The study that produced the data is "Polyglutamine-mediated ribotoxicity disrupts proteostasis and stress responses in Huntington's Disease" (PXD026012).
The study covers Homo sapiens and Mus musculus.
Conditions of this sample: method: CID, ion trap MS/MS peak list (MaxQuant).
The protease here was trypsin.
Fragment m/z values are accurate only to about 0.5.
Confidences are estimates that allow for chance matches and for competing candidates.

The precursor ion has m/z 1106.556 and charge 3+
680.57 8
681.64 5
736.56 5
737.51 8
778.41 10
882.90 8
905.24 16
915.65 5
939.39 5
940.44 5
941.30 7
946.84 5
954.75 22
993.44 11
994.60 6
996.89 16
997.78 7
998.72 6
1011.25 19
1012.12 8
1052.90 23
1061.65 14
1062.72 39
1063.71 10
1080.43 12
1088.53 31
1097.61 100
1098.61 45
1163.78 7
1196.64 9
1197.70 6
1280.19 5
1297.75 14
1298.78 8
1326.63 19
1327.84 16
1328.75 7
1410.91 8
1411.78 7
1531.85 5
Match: [Carbamidomethyl]-MKEIAEAYLGYPVTNAVITVPAYFNDSQR, probability 20%; or M[Carbamidomethyl]KEIAEAYLGYPVTNAVITVPAYFNDSQR, probability 5%
The doubt is over which residue is modified.
Precursor neutral mass: 3316.646 Da
Peak identities (top candidate): 905.24 = b16++ | 954.75 = b17++ | 993.44 = b8 | 994.60 = b8 iso1 | 996.89 = y18++ | 1011.25 = b18++ | 1052.90 = b19-H2O++ | 1061.65 = b19++ | 1080.43 = y9-NH3 | 1088.53 = b9-H2O | 1097.61 = y9 | 1098.61 = y9 iso1 | 1163.78 = b10 | 1196.64 = y10 | 1197.70 = y10 iso1 | 1280.19 = y23++ | 1297.75 = y11 | 1298.78 = y11 iso1 | 1326.63 = b11 | 1410.91 = y12 | 1411.78 = y12 iso1